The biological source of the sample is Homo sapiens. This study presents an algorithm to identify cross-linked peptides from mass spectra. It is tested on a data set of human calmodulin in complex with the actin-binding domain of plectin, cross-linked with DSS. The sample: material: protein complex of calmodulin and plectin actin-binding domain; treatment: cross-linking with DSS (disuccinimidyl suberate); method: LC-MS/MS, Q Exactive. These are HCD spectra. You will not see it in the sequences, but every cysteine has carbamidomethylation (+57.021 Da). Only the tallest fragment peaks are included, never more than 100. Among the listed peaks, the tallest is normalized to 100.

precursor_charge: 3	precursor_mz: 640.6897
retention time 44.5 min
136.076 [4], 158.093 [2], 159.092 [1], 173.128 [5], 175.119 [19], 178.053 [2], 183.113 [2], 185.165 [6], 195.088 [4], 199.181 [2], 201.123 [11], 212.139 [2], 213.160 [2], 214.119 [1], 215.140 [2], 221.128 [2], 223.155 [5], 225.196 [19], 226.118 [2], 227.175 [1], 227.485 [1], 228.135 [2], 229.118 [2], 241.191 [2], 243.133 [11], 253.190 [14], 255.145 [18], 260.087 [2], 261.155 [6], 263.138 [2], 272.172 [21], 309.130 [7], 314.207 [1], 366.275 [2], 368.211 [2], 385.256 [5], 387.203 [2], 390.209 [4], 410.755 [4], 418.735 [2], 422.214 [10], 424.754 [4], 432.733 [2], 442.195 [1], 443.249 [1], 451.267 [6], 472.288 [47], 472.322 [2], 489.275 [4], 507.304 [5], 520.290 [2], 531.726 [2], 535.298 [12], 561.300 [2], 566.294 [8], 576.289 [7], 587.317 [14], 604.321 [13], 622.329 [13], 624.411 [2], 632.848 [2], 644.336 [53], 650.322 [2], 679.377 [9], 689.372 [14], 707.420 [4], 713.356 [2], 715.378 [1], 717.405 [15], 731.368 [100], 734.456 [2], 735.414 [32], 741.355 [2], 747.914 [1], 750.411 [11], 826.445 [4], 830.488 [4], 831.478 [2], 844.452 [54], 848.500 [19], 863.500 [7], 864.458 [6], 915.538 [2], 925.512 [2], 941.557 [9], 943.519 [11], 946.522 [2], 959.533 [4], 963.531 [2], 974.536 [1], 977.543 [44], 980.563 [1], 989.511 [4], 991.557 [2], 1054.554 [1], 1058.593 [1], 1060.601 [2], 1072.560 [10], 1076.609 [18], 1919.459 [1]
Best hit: GHNLISLLEVLSGDSLPR
Chance of being right: 99%
PTMs: none
Molecular formula: C84H142N24O27
Explained intensity: 76%
Bond coverage: 16 of 17
From protein: Plectin (PLEC, Q15149)
Species: Homo sapiens
Ions assigned: 158.093 y1-NH3, 173.128 int IS-CO, 175.119 y1, 183.113 int IS-H2O, 185.165 int VL-CO, 195.088 b2, 199.181 int LI-CO, 201.123 int IS, 213.160 int VL, 215.140 int LE-CO, 227.175 int LI, 228.135 y4-NH3(2+), 229.118 int EV, 243.133 int LE, 255.145 y2-NH3, 260.087 int SGD, 272.172 y2, 309.130 b3, 314.207 int LIS, 368.211 b7(2+), 385.256 y3, 422.214 b4, 424.754 b8(2+), 443.249 int SLLE, 472.288 y4, 489.275 b9(2+), 507.304 a5, 535.298 b5, 587.317 y5, 604.321 b6-H2O, 622.329 b6, 644.336 y6, 707.420 a7, 713.356 y7-H2O, 717.405 b7-H2O, 731.368 y7, 735.414 b7, 826.445 y8-H2O, 830.488 b8-H2O, 831.478 b8-NH3, 844.452 y8, 848.500 b8, 925.512 y9-H2O, 943.519 y9, 959.533 b9-H2O, 977.543 b9, 1054.554 y10-H2O, 1058.593 b10-H2O, 1072.560 y10, 1076.609 b10